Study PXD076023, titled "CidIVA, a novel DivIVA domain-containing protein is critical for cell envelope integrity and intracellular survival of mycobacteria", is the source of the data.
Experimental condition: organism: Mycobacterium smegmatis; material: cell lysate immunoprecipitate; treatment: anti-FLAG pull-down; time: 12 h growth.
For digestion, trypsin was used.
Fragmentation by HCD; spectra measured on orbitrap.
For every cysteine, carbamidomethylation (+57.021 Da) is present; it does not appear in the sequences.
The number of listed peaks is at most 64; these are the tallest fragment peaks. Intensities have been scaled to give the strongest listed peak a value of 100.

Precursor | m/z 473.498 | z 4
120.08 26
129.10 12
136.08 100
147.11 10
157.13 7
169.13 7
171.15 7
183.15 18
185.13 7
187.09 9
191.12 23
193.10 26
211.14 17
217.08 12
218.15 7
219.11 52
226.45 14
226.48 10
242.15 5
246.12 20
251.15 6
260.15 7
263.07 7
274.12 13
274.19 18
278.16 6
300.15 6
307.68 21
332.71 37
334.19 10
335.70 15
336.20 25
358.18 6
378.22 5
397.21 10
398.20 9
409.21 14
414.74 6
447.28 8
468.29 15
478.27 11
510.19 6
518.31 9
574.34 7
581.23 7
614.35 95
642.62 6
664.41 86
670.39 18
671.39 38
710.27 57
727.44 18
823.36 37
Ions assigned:
147.11	y(1) +K
218.15	y(2) +A
468.29	y(4) +HI
664.41	y(6) +PV
332.71	y(6) 2+
478.27	y(9) 2+ +AGY
510.19	b(4)
581.23	b(5) +A
710.27	b(6) +E
823.36	b(7) +I
129.10	y(1)-H2O
217.08	a(2)
242.15	int. LAG
518.31	int. PVHIA
136.08	immonium Y
Leading candidate: DEQHAEILAGYPVHIAK
Conf.: almost certain
Alternative assignments: n/a
Share of listed intensity explained: 40%; Bonds covered: 9 of 16; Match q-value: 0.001